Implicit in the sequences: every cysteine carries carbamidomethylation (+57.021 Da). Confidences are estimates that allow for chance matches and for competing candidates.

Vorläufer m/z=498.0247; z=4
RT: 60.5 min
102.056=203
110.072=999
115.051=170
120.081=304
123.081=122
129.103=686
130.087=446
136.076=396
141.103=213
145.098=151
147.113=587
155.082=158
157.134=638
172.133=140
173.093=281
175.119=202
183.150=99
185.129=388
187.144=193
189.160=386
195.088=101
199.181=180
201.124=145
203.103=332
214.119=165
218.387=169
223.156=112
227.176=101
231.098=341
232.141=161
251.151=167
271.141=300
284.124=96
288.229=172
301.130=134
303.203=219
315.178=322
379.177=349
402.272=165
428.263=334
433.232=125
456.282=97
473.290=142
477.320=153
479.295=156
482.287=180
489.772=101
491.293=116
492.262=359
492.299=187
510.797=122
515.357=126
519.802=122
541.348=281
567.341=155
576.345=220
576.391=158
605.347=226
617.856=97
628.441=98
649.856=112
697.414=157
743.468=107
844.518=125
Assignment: LATELYHQK(gg)SVLIM(ox)GR
Match confidence: 0.90
Residues the ladder does not order: L1-A2, T3-Y6, H7-V11
Annotation:
| m/z | ion |
|---|---|
| 110.072 | imm H |
| 157.134 | a2 |
| 136.076 | imm Y |
| 185.129 | b2 |
| 492.262 | y4 |
| 379.177 | y3 |
| 428.263 | y4-CH4SO |
| 315.178 | y3-CH4SO |
| 541.348 | y5-CH4SO |
| 605.347 | y5 |
| 102.056 | imm E |
| 175.119 | y1 |
| 232.141 | y2 |
| 649.856 | y10²⁺ |
| 617.856 | y10-CH4SO²⁺ |

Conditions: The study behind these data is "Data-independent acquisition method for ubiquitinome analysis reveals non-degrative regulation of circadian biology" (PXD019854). The sample was taken from Homo sapiens. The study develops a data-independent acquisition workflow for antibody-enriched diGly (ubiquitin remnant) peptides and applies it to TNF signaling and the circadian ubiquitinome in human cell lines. Conditions of this sample: strain: U2OS; material: cells; treatment: MG132 (proteasome inhibitor); dose: 10 µM; time: 4 h; medium: DMEM with 10% fetal bovine serum; extract: diGly (K-ε-GG) antibody enrichment; fraction: pool P1. Digestion of the proteins employed trypsin. Recorded with HCD fragmentation (instrument: Q Exactive).